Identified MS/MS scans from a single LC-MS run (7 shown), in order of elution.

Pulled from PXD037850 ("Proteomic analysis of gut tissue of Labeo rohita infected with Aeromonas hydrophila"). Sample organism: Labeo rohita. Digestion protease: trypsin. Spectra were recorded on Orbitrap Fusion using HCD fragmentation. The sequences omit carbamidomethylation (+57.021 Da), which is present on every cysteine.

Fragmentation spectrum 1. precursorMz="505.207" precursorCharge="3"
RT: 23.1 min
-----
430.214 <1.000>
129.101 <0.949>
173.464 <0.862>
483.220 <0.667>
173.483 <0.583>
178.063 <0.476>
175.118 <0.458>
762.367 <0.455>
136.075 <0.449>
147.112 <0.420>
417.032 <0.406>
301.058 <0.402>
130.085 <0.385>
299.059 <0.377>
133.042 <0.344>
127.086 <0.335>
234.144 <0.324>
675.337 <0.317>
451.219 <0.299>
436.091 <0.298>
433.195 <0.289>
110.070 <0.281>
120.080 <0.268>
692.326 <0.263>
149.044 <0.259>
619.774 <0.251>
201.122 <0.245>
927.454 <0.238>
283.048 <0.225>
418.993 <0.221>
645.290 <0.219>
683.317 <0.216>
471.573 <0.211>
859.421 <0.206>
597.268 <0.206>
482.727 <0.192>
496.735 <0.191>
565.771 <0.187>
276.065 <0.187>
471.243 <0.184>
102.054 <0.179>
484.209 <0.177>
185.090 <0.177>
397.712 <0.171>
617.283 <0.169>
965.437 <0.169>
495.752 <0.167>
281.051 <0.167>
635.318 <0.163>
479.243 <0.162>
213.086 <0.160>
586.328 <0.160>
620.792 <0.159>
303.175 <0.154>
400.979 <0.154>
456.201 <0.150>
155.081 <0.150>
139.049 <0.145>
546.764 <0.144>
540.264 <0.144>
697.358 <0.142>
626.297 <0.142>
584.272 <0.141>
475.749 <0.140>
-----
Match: CCDLPSM[Oxidation]RDESK
Certainty: 90%
Calculated monoisotopic mass: 1512.6007 Da | Bond coverage: 5 of 11 | Precursor neutral mass: 1512.599 Da
Peaks accounted for: 129.10 is y1-H2O, 483.22 is y8++, 147.11 is y1, 130.09 is y1-NH3, 133.04 is a1, 234.14 is y2, 451.22 is y8-CH4SO++, 436.09 is b3, 597.27 is y10++, 102.05 is E immonium, 617.28 is y5-NH3, 965.44 is y8

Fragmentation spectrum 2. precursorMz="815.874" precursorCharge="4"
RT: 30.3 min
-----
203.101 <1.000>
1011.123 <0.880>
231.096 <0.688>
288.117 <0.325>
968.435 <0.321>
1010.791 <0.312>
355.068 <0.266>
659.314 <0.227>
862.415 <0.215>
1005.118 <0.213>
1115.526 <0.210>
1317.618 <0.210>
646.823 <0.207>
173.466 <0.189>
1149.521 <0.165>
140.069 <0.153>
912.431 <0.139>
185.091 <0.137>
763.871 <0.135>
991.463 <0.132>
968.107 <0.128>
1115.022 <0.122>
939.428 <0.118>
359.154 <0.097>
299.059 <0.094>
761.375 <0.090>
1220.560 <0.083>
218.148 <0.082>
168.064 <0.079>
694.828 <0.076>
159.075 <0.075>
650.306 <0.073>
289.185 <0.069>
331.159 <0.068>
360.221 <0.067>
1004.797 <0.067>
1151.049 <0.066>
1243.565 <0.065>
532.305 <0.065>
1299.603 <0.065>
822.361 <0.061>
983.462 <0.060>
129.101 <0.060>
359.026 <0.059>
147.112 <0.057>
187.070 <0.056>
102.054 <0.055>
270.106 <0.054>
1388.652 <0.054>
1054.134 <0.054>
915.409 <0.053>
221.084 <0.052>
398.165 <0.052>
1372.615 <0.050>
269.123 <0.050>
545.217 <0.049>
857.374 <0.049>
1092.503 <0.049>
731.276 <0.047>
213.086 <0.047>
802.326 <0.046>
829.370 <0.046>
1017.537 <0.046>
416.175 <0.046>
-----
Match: TEGASAEEGEAPKENKEDAPAGTETNDTAAAAK
Certainty: 99%
Calculated monoisotopic mass: 3259.4600 Da | Bond coverage: 19 of 32 | Precursor neutral mass: 3259.467 Da
Peaks accounted for: 203.10 is a2, 1011.12 is y31+++ isotope, 231.10 is b2, 288.12 is b3, 968.44 is y29+++ isotope, 1010.79 is y31+++, 659.31 is y14++, 862.42 is y9, 1115.53 is y22++ isotope, 1317.62 is y14, 1149.52 is y12, 991.46 is y10, 968.11 is y29+++, 1115.02 is y22++, 359.15 is b4, 761.38 is y8, 1220.56 is y13, 218.15 is y2, 694.83 is y15++, 159.08 is internal AS, 650.31 is y14-H2O++, 289.19 is y3, 331.16 is a4, 360.22 is y4, 1243.57 is y25++, 532.31 is y6, 1299.60 is y14-H2O, 129.10 is y1-H2O, 147.11 is y1, 187.07 is internal EG, 102.05 is E immonium, 270.11 is b3-H2O, 1388.65 is y15, 915.41 is y27+++, 1372.62 is y27++, 1092.50 is y11, 213.09 is b2-H2O

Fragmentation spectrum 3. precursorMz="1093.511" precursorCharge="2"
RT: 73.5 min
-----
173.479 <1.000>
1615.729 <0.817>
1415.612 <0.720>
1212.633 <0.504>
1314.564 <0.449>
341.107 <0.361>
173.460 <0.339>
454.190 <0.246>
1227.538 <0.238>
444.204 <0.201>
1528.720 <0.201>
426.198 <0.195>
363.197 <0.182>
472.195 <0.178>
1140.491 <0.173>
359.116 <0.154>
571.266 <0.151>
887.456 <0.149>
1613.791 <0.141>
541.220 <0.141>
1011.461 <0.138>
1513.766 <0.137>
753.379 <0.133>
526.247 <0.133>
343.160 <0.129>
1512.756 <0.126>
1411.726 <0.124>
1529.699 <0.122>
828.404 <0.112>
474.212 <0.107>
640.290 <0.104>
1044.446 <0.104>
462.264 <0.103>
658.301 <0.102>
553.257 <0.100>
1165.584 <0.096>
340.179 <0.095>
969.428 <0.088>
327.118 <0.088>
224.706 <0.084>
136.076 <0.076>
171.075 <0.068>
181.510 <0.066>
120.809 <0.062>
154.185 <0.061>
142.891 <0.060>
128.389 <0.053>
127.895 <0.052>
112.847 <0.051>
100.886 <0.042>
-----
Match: EGGDLVSITSSEEEQYVTSR
Certainty: 99%
Calculated monoisotopic mass: 2185.0023 Da | Bond coverage: 12 of 19 | Precursor neutral mass: 2185.007 Da
Peaks accounted for: 1615.73 is y14, 1415.61 is y12, 1314.56 is y11, 341.11 is b4-H2O, 454.19 is b5-H2O, 1227.54 is y10, 444.20 is a5, 1528.72 is y13, 363.20 is y3, 472.20 is b5, 1140.49 is y9, 359.12 is b4, 571.27 is b6, 1011.46 is y8, 753.38 is y6, 343.16 is internal GGDL, 640.29 is b7-H2O, 462.26 is y4, 658.30 is b7, 553.26 is b6-H2O, 136.08 is Y immonium

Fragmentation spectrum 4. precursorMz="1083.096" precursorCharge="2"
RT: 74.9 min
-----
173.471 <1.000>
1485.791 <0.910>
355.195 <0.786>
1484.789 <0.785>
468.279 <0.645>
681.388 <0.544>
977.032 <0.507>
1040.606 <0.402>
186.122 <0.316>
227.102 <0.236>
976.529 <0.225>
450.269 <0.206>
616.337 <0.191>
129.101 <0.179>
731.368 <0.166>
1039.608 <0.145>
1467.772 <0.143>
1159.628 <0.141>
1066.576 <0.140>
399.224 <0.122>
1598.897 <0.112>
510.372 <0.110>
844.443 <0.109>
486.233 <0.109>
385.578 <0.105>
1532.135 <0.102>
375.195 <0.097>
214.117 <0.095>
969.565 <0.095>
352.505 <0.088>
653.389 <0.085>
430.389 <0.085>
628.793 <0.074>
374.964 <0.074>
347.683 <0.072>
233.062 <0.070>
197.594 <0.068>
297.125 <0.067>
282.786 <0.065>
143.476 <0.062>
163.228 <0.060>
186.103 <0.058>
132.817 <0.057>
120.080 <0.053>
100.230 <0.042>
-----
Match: NVPEKIPLDTTLLDLQNNK
Certainty: 90%
Calculated monoisotopic mass: 2164.1739 Da | Bond coverage: 7 of 18 | Precursor neutral mass: 2164.177 Da
Peaks accounted for: 1485.79 is y13 isotope, 355.20 is internal PEK, 1484.79 is y13, 468.28 is internal PEKI, 681.39 is b6, 977.03 is y17++ isotope, 186.12 is a2, 976.53 is y17++, 616.34 is y5, 129.10 is y1-H2O, 731.37 is y6, 1467.77 is y13-NH3, 1159.63 is y10, 844.44 is y7, 486.23 is y4-NH3, 375.20 is y3, 214.12 is b2, 653.39 is a6

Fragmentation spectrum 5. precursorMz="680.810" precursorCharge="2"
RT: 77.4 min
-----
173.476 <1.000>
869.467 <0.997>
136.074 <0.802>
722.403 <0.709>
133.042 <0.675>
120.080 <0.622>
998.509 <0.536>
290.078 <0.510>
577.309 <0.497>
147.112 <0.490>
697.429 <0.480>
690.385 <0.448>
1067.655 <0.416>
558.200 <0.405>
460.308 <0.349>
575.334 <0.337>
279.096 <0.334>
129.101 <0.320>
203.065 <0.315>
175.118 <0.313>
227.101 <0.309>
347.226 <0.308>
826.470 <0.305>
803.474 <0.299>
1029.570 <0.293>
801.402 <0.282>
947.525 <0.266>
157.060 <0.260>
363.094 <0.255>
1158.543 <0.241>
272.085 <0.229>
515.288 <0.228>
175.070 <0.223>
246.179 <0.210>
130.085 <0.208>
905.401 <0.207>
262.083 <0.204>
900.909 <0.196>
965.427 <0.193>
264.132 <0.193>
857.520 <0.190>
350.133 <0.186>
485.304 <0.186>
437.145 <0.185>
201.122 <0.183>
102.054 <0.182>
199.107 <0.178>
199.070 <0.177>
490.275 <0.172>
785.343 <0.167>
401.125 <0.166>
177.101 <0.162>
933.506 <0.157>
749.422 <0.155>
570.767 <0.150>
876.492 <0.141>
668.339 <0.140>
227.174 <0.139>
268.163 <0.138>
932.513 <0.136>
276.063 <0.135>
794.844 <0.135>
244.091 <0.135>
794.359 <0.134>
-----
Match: SDCEFFDLTVK
Certainty: 99%
Calculated monoisotopic mass: 1359.6017 Da | Bond coverage: 9 of 10 | Precursor neutral mass: 1359.605 Da
Peaks accounted for: 869.47 is y7, 722.40 is y6, 133.04 is C(cam) immonium, 120.08 is F immonium, 998.51 is y8, 147.11 is y1, 460.31 is y4, 575.33 is y5, 129.10 is y1-H2O, 203.07 is b2, 347.23 is y3, 363.09 is b3, 1158.54 is y9, 175.07 is a2, 246.18 is y2, 130.09 is y1-NH3, 437.15 is internal CEF, 102.05 is E immonium, 570.77 is y9-H2O++

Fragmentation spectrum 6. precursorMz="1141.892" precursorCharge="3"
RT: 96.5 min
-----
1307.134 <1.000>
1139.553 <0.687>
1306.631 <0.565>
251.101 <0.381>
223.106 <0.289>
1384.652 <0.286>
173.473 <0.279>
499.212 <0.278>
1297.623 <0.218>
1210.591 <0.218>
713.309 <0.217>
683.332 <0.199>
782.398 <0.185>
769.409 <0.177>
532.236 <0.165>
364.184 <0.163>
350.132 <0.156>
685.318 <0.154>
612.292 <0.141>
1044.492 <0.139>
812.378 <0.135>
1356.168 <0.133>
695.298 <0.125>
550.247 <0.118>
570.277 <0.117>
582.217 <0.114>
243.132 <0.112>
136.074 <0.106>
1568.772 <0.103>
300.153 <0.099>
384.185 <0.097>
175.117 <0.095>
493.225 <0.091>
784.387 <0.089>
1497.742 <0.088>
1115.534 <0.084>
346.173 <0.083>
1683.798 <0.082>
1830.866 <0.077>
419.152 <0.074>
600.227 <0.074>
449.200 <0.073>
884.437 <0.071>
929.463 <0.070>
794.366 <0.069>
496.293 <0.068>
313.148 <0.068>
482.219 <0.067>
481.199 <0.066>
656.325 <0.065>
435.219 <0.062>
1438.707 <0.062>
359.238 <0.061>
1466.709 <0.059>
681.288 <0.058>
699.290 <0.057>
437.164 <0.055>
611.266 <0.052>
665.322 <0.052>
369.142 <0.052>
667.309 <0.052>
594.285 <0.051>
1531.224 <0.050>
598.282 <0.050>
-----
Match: SYIEGYVPSQADIAVFDALSSAPSADLCHALR
Certainty: 99%
Calculated monoisotopic mass: 3422.6453 Da | Bond coverage: 20 of 31 | From protein: Elongation factor 1-beta (ROHU_015529, A0A498NP09) | Location: 23-54 | Precursor neutral mass: 3422.654 Da
Peaks accounted for: 1307.13 is y25++ isotope, 1139.55 is y10, 1306.63 is y25++, 251.10 is b2, 223.11 is a2, 1384.65 is y13, 499.21 is internal PSQAD, 1297.62 is y12, 1210.59 is y11, 713.31 is b6, 769.41 is y6, 532.24 is b5-H2O, 364.18 is b3, 350.13 is internal EGY, 685.32 is a6, 612.29 is internal PSQADI, 812.38 is b7, 1356.17 is y26++, 695.30 is b6-H2O, 550.25 is b5, 570.28 is y10++, 243.13 is internal IE, 136.07 is Y immonium, 1568.77 is y15, 300.15 is internal IEG, 384.19 is internal PSQA, 175.12 is y1, 493.23 is b4, 784.39 is a7, 1497.74 is y14, 346.17 is b3-H2O, 1683.80 is y16, 1830.87 is y17, 449.20 is internal EGYV, 884.44 is y7, 794.37 is b7-H2O, 496.29 is y4, 313.15 is internal PSQ, 656.33 is y5, 359.24 is y3

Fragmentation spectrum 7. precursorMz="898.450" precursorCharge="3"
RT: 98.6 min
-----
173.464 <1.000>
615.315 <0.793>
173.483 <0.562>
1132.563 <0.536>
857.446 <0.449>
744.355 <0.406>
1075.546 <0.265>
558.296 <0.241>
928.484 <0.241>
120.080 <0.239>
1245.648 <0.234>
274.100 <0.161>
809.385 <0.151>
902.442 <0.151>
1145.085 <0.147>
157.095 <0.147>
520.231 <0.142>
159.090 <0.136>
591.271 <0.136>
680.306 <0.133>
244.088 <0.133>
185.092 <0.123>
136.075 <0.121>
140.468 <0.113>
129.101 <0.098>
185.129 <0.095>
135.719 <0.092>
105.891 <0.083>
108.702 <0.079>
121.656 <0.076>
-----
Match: SADFVAESIGTDVGVLGFAIEGPSQAR
Certainty: 90%
Calculated monoisotopic mass: 2692.3344 Da | Bond coverage: 11 of 26 | From protein: Filamin-B (H4Q32_023159, A0ABQ8M7X5) | Location: 516-542 | Precursor neutral mass: 2692.328 Da
Peaks accounted for: 615.32 is y6, 1132.56 is y11, 857.45 is y8, 744.36 is y7, 1075.55 is y10, 558.30 is y5, 928.48 is y9, 120.08 is F immonium, 1245.65 is y12, 274.10 is b3, 157.10 is internal VG, 520.23 is b5, 591.27 is b6, 185.09 is internal PS, 129.10 is internal VG-CO